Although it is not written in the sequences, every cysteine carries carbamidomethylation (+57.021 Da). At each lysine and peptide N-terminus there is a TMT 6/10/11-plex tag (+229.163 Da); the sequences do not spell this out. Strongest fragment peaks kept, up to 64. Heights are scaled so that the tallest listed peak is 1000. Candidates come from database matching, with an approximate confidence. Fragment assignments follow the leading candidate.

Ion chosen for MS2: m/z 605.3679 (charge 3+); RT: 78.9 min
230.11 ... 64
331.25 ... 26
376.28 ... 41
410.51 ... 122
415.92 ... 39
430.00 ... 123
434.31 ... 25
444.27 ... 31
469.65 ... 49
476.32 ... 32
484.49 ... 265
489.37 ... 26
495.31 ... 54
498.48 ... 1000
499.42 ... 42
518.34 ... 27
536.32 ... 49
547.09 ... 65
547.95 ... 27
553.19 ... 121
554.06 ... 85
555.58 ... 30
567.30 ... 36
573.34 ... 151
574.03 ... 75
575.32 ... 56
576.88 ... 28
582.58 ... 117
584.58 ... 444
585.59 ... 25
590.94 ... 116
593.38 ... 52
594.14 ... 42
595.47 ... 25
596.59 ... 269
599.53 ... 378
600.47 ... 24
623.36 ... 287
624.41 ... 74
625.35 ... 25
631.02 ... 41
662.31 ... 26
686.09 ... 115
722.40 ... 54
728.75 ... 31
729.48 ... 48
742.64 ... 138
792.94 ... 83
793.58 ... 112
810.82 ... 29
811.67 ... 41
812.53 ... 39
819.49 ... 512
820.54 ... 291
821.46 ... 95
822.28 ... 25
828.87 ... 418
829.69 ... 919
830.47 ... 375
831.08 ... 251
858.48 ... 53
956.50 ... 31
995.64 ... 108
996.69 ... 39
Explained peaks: 376.28: y1, 536.32: y2, 623.36: y3, 722.40: y4, 819.49: y5, 410.51: y5++, 956.50: y6, 686.09: y8++, 742.64: y9++, 331.25: b1, 444.27: b2, 858.48: b4, 430.00: b4++, 995.64: b5, 498.48: b5++, 547.09: b6++, 596.59: b7++, 518.34: y2-H2O, 599.53: prec-H2O+++, 624.41: y3 isotope, 820.54: y5 isotope, 996.69: b5 isotope
Interpretation: TLGKHPVSCK
Confidence: almost certain
Modifications: only the fixed ones
Precursor mass error: -1.9 ppm
Stretches of unproven order: G3-K4

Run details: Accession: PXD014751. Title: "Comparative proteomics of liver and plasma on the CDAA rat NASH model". The sample under study is from Rattus norvegicus. Conditions of this sample: strain: Han Wistar (RjHan:WI); time: 12 weeks on diet; diet: CDAA and CSAA animals mixed in one TMT plex. Proteins were proteolysed with trypsin. Instrument: Orbitrap Fusion Lumos; fragmentation: CID. Fragment tolerance: 0.5 m/z.